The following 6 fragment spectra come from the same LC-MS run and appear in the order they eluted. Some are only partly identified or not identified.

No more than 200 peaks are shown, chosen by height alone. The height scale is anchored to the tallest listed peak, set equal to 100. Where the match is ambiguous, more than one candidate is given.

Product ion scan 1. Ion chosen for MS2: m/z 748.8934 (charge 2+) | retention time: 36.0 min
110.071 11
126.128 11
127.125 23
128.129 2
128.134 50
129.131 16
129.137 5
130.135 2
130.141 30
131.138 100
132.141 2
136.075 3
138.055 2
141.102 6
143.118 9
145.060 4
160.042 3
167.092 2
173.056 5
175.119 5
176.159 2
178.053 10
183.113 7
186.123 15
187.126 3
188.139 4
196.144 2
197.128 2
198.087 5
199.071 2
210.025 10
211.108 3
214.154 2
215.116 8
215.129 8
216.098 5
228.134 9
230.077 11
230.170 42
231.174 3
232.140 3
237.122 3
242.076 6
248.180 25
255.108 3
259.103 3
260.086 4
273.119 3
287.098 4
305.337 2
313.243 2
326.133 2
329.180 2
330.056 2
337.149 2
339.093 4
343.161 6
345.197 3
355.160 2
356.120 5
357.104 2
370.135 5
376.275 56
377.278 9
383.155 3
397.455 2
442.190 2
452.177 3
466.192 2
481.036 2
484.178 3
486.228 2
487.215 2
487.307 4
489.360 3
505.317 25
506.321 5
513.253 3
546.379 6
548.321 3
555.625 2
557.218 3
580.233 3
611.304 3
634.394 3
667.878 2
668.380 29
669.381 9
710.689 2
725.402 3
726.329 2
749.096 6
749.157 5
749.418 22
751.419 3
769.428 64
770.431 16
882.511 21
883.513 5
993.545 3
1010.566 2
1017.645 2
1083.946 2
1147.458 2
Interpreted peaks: reporter ion at 126.128, reporter ion at 127.125, reporter ion at 128.129, reporter ion at 128.134, reporter ion at 129.131, reporter ion at 129.137, reporter ion at 130.135, reporter ion at 130.141, reporter ion at 131.138, reporter ion isotope at 132.141, immonium Y at 136.075, internal GS at 145.060, internal DG at 173.056, internal SQ-H2O at 198.087, b2-NH3 at 211.108, internal SQ at 216.098, b2 at 228.134, internal ND at 230.077, whole tag at 230.170, whole tag isotope at 231.174, internal DGS-H2O at 242.076, internal GSQ-H2O at 255.108, internal DGS at 260.086, internal GSQ at 273.119, internal NDG at 287.098, b3-NH3 at 326.133, internal SQI at 329.180, b3 at 343.161, y1 at 376.275, y1 isotope at 377.278, b4-NH3 at 383.155, b5 at 487.215, y2-H2O at 487.307, y2 at 505.317, y2 isotope at 506.321, y3 at 668.380, y3 isotope at 669.381, y4-H2O at 751.419, y4 at 769.428, y4 isotope at 770.431, y5 at 882.511, y5 isotope at 883.513, y6-NH3 at 993.545, y6 at 1010.566
Candidates:
  LNDGSQITYEK[TMT6plex] (prob. 99%)
Modified residues: a TMT 6/10/11-plex tag on K11; Chemical formula: C62[13C]4H106N15[15N]O23; Explained intensity: 69%; Taxon: Homo sapiens; Neutral mass: 1495.772 Da

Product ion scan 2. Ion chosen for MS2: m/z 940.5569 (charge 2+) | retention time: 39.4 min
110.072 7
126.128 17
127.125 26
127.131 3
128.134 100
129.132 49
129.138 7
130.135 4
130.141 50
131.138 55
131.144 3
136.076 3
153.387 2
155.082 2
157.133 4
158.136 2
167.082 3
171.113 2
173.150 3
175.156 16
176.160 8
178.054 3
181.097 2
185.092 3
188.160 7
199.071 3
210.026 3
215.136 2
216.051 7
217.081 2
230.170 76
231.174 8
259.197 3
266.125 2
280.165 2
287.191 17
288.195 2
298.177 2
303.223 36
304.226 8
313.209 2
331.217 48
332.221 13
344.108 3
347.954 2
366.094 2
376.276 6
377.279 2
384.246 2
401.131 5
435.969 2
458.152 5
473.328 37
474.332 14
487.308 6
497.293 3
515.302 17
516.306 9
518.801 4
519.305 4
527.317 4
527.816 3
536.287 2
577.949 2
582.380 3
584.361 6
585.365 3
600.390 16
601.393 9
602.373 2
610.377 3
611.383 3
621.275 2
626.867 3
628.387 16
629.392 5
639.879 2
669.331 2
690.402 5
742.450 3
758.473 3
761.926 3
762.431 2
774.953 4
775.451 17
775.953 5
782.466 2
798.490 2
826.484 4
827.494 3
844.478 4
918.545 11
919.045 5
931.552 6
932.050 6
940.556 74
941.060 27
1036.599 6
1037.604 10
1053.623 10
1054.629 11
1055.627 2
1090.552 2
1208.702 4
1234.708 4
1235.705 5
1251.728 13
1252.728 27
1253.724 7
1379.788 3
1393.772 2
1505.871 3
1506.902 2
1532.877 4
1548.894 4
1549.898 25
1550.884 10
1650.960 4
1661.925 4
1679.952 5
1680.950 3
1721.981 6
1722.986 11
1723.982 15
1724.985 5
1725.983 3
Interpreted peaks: reporter ion at 126.128, reporter ion at 127.125, reporter ion at 127.131, reporter ion at 128.134, reporter ion at 129.132, reporter ion at 129.138, reporter ion at 130.135, reporter ion at 130.141, reporter ion at 131.138, reporter ion at 131.144, whole tag at 230.170, whole tag isotope at 231.174, internal PSL-H2O at 280.165, internal PSL at 298.177, a1 at 303.223, a1 isotope at 304.226, b1 at 331.217, b1 isotope at 332.221, y1 at 376.276, y1 isotope at 377.279, y2 at 473.328, y2 isotope at 474.332, a3 at 487.308, b3-H2O at 497.293, b3 at 515.302, b3 isotope at 516.306, y7-NH3 2+ at 518.801, y7-NH3 2+ isotope at 519.305, y7 2+ at 527.317, y7 2+ isotope at 527.816, y3-H2O at 584.361, y3-H2O isotope at 585.365, a4 at 600.390, a4 isotope at 601.393, y3 at 602.373, b4-H2O at 610.377, b4-H2O isotope at 611.383, b4 at 628.387, b4 isotope at 629.392, y4 at 758.473, y12 2+ at 774.953, y12 2+ isotope at 775.451, y12 2+ 2nd isotope at 775.953, a6 at 798.490, b6 at 826.484, b6 isotope at 827.494, prec-NH3 2+ at 931.552, prec-NH3 2+ isotope at 932.050, y7-NH3 at 1036.599, y7-NH3 isotope at 1037.604, y7 at 1053.623, y7 isotope at 1054.629, y7 2nd isotope at 1055.627, y9-NH3 at 1234.708, y9-NH3 isotope at 1235.705, y9 at 1251.728, y9 isotope at 1252.728, y9 2nd isotope at 1253.724, y12 at 1548.894, y12 isotope at 1549.898
Candidates:
  [TMT6plex]-TPSLPTPPTREPK[TMT6plex] via the M+1 peak (prob. 99%)
Modified residues: a TMT 6/10/11-plex tag on the N-terminus and a TMT 6/10/11-plex tag on K13; Chemical formula: C79[13C]8H145N19[15N]2O24; Explained intensity: 70%; Taxon: Homo sapiens; Neutral mass: 1879.099 Da (M+1 peak)

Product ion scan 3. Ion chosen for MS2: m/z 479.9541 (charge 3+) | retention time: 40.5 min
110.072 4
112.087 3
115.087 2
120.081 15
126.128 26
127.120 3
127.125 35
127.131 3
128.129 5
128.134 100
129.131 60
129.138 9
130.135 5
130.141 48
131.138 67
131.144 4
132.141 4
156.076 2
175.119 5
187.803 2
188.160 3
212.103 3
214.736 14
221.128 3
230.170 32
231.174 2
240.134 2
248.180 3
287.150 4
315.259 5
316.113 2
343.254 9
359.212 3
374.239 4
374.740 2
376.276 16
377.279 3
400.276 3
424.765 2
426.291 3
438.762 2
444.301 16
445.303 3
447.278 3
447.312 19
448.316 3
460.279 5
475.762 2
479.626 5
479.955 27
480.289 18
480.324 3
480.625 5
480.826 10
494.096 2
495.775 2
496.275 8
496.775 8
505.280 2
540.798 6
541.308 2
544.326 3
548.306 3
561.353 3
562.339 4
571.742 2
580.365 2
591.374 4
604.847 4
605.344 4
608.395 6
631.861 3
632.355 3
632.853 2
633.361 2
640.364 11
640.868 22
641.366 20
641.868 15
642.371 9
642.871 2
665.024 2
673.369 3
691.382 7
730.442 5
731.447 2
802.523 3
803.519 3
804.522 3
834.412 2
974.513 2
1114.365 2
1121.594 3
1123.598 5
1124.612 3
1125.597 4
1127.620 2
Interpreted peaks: immonium R-NH3 at 112.087, immonium F at 120.081, reporter ion at 126.128, reporter ion at 127.120, reporter ion at 127.125, reporter ion at 127.131, reporter ion at 128.129, reporter ion at 128.134, reporter ion at 129.131, reporter ion at 129.138, reporter ion at 130.135, reporter ion at 130.141, reporter ion at 131.138, reporter ion at 131.144, reporter ion isotope at 132.141, whole tag at 230.170, whole tag isotope at 231.174, a1 at 315.259, internal EN[Deamidated]A at 316.113, b1 at 343.254, b4 2+ at 374.239, b4 2+ isotope at 374.740, y1 at 376.276, y1 isotope at 377.279, b2-H2O at 426.291, b5 2+ at 438.762, b2 at 444.301, b2 isotope at 445.303, y2 at 447.312, y2 isotope at 448.316, prec 3+ at 479.955, prec 3+ isotope at 480.289, prec 3+ 2nd isotope at 480.625, b6 2+ at 496.275, b6 2+ isotope at 496.775, y3-H2O at 544.326, y7 2+ at 548.306, y3 at 562.339, b3 at 591.374, y4-H2O at 673.369, y4 at 691.382, b4-NH3 at 730.442, b4-NH3 isotope at 731.447, b6-NH3 at 974.513
Candidates:
  [TMT6plex]-LTFREN[Deamidated]AK[TMT6plex] (prob. 99%)
Modified residues: a TMT 6/10/11-plex tag on the N-terminus, deamidation on N6 and a TMT 6/10/11-plex tag on K8; Chemical formula: C59[13C]8H110N14[15N]2O18; Explained intensity: 72%; Taxon: Homo sapiens; Neutral mass: 1436.840 Da

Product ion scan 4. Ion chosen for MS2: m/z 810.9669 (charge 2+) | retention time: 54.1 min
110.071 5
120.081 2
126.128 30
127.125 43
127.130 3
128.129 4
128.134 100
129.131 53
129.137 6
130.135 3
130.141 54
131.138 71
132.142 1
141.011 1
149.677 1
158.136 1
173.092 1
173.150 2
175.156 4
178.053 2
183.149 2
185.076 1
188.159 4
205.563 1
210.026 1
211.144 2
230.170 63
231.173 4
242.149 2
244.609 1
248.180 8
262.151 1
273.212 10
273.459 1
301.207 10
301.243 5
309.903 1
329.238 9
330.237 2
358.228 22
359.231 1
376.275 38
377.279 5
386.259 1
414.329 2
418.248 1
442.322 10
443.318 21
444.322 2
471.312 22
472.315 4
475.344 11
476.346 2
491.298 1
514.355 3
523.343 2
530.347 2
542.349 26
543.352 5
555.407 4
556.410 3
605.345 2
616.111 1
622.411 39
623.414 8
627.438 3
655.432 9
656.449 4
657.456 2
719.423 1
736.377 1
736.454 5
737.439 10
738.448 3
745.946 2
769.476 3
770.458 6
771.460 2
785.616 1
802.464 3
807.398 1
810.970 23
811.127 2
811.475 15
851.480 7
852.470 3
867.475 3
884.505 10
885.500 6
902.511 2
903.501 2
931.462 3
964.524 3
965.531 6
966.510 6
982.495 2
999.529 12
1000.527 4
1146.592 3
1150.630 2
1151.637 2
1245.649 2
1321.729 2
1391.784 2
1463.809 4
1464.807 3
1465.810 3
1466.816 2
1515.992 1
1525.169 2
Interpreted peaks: immonium F at 120.081, reporter ion at 126.128, reporter ion at 127.125, reporter ion at 127.130, reporter ion at 128.129, reporter ion at 128.134, reporter ion at 129.131, reporter ion at 129.137, reporter ion at 130.135, reporter ion at 130.141, reporter ion at 131.138, reporter ion isotope at 132.142, whole tag at 230.170, whole tag isotope at 231.173, internal GIA at 242.149, a1 at 273.212, b1 at 301.207, a2 at 330.237, b2 at 358.228, b2 isotope at 359.231, y1 at 376.275, y1 isotope at 377.279, a3 at 443.318, a3 isotope at 444.322, b3 at 471.312, b3 isotope at 472.315, y2 at 475.344, y2 isotope at 476.346, a4 at 514.355, b4 at 542.349, b4 isotope at 543.352, y3 at 622.411, y3 isotope at 623.414, a5 at 627.438, b5 at 655.432, y4-H2O at 719.423, y4 at 737.439, y4 isotope at 738.448, b6 at 769.476, prec-NH3 2+ at 802.464, prec 2+ at 810.970, prec 2+ isotope at 811.475, y5 at 852.470, b7-NH3 at 867.475, b7 at 884.505, y6 at 966.510, b8-NH3 at 982.495, b8 at 999.529, b8 isotope at 1000.527, b9 at 1146.592, y8 at 1150.630, y8 isotope at 1151.637
Candidates:
  [TMT6plex]-AGIALNDN[Deamidated]FVK[TMT6plex] (prob. 90%)
Modified residues: a TMT 6/10/11-plex tag on the N-terminus, deamidation on N8 and a TMT 6/10/11-plex tag on K11; Chemical formula: C68[13C]8H123N15[15N]2O21; Explained intensity: 83%; Taxon: Homo sapiens; Neutral mass: 1619.919 Da

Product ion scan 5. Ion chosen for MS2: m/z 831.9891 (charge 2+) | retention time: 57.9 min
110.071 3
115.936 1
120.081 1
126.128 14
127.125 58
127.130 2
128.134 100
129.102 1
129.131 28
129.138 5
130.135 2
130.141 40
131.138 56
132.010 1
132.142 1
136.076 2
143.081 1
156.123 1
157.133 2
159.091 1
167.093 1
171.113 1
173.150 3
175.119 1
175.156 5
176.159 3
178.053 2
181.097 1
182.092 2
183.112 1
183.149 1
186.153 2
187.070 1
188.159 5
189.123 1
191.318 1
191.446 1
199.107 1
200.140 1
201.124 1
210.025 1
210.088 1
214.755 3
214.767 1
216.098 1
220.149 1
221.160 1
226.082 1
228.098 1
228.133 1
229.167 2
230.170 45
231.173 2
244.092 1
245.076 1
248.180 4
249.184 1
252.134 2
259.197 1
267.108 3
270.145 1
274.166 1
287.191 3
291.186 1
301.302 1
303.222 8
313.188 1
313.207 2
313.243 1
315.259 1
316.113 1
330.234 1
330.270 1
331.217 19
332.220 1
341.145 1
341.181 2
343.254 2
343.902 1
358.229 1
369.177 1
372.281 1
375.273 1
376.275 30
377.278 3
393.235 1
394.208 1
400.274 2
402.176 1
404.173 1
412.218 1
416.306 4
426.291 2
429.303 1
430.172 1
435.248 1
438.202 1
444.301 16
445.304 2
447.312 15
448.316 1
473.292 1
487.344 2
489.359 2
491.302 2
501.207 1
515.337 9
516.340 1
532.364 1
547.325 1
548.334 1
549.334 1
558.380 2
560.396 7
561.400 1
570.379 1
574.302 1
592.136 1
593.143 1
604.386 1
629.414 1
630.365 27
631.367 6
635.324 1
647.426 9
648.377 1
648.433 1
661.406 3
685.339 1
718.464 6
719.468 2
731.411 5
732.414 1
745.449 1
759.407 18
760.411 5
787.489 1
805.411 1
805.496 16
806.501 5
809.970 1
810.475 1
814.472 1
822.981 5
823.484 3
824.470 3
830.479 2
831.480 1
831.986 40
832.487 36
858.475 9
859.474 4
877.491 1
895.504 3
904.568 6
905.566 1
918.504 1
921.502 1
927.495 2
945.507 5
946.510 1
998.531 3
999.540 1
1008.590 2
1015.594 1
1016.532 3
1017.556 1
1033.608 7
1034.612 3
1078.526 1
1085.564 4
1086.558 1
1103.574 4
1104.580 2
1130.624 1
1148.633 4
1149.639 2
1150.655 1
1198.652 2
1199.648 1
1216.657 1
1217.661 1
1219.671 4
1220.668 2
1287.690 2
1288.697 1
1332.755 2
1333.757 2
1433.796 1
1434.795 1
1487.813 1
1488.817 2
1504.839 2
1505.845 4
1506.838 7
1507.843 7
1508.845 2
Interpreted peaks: reporter ion at 126.128, reporter ion at 127.125, reporter ion at 127.130, reporter ion at 128.134, reporter ion at 129.131, reporter ion at 129.138, reporter ion at 130.135, reporter ion at 130.141, reporter ion at 131.138, reporter ion isotope at 132.142, internal SL-H2O at 183.112, internal AD at 187.070, internal SL at 201.124, whole tag at 230.170, whole tag isotope at 231.173, internal DE at 245.076, a1 at 303.222, internal ADE at 316.113, b1 at 331.217, b1 isotope at 332.220, y1 at 376.275, y1 isotope at 377.278, a2 at 416.306, b2-H2O at 426.291, y2-H2O at 429.303, b2 at 444.301, b2 isotope at 445.304, y2 at 447.312, y2 isotope at 448.316, a3 at 487.344, b3 at 515.337, b3 isotope at 516.340, y3 at 560.396, y3 isotope at 561.400, y4-H2O at 629.414, b4 at 630.365, b4 isotope at 631.367, y4 at 647.426, y4 isotope at 648.433, y5 at 718.464, y5 isotope at 719.468, a5 at 731.411, a5 isotope at 732.414, b5 at 759.407, b5 isotope at 760.411, y6-H2O at 787.489, y6 at 805.496, y6 isotope at 806.501, prec-H2O 2+ at 822.981, prec-H2O 2+ isotope at 823.484, a6 at 830.479, a6 isotope at 831.480, prec 2+ at 831.986, prec 2+ isotope at 832.487, b6 at 858.475, b6 isotope at 859.474, y7 at 904.568, y7 isotope at 905.566, b7-H2O at 927.495, b7 at 945.507, b7 isotope at 946.510, b8-H2O at 998.531, b8-H2O isotope at 999.540, y8-H2O at 1015.594, y8 at 1033.608, y8 isotope at 1034.612, b9-H2O at 1085.564, b9 at 1103.574, b9 isotope at 1104.580, y9-H2O at 1130.624, y9 at 1148.633, y9 isotope at 1149.639, b10-H2O at 1198.652, b10-H2O isotope at 1199.648, b10 at 1216.657, b10 isotope at 1217.661, y10 at 1219.671, y10 isotope at 1220.668, b11 at 1287.690, b11 isotope at 1288.697, y11 at 1332.755, y11 isotope at 1333.757
Candidates:
  [TMT6plex]-TLADEVSASLAK[TMT6plex] (prob. 99%)
Modified residues: a TMT 6/10/11-plex tag on the N-terminus and a TMT 6/10/11-plex tag on K12; Chemical formula: C67[13C]8H129N15[15N]2O24; Explained intensity: 82%; Taxon: Homo sapiens; Neutral mass: 1661.964 Da

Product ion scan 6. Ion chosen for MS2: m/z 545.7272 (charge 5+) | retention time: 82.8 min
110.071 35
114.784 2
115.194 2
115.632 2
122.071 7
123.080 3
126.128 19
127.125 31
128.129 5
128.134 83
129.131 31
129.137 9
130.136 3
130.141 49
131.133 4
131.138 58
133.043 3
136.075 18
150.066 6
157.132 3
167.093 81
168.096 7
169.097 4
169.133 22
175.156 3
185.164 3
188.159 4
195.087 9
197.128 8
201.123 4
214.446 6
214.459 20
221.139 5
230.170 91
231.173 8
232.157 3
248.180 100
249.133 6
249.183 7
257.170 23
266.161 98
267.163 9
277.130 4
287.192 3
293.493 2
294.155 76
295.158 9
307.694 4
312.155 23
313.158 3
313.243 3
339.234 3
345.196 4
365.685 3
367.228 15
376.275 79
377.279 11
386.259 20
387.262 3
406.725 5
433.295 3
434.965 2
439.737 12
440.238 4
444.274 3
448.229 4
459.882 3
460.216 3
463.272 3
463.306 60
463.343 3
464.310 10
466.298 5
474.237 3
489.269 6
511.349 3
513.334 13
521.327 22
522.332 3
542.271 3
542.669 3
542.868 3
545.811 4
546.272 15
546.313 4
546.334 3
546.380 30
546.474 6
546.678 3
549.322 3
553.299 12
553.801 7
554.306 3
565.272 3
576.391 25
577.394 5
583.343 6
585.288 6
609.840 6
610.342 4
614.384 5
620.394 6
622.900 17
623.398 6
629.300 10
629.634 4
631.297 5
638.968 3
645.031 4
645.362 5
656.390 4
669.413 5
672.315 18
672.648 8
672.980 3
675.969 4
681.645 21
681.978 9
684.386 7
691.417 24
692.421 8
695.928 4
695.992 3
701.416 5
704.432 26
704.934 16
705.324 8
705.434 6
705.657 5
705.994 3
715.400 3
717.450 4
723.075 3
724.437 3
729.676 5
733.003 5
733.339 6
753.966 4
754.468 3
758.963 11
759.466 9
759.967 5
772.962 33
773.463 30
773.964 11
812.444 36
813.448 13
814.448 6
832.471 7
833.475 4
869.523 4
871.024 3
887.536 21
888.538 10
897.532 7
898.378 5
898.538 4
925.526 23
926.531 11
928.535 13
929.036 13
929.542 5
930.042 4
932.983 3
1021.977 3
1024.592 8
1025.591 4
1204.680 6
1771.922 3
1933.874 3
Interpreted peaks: none
Candidates: unassigned
Neutral mass: 2723.600 Da

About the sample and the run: The biological source of the sample is Homo sapiens. The study looks for new protein kinases that phosphorylate Tau, using fluorescence complementation mass spectrometry (FCMS) with Tau and kinase fluorescent fragment libraries. Candidate kinases were then tested by in vitro phosphorylation of Tau, with LC-MS/MS used to map the phosphosites. Sample conditions: treatment: in vitro phosphorylation by ZAP70. The sample was digested using trypsin.